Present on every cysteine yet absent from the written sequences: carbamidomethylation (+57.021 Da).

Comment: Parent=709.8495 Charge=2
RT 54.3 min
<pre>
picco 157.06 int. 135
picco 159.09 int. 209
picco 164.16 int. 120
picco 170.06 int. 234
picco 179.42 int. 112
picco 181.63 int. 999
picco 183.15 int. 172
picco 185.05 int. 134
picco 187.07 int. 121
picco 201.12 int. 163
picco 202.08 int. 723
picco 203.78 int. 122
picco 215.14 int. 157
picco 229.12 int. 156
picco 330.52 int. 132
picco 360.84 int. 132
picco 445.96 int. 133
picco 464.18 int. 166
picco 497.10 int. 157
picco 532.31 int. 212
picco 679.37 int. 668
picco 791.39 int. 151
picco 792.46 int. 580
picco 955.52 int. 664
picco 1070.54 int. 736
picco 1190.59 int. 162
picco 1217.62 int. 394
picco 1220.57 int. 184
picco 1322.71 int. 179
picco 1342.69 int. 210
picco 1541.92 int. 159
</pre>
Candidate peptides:
1. SNFDYLFNSAIK (99%)
Chemical formula: C66H95N15O20
Theoretical neutral mass: 1417.6878 Da
Backbone bonds with an ion: 6 of 11
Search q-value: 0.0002
Protein match: Histone H1 (HHO1, P53551)
Location: 218-229
Neutral mass: 1417.684 Da
Specificity: one end was not made by the enzyme
Stretches of unproven order: S1-N2, N8-K12
Fragment annotation:
ion	m/z
b2-NH3	185.05
b2	202.08
b4	464.18
y5	532.31
y6	679.37
y7	792.46
y8	955.52
y9	1070.54
y10	1217.62

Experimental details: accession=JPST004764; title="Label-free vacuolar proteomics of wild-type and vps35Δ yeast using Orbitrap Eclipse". Sampled organism(s): Saccharomyces cerevisiae. Recorded for this sample: strain: BY4741; material: isolated vacuoles; genotype: vps35 deletion; time: stationary phase. The proteins had been digested by trypsin. Tandem mass spectra were obtained on Orbitrap Eclipse by means of HCD fragmentation.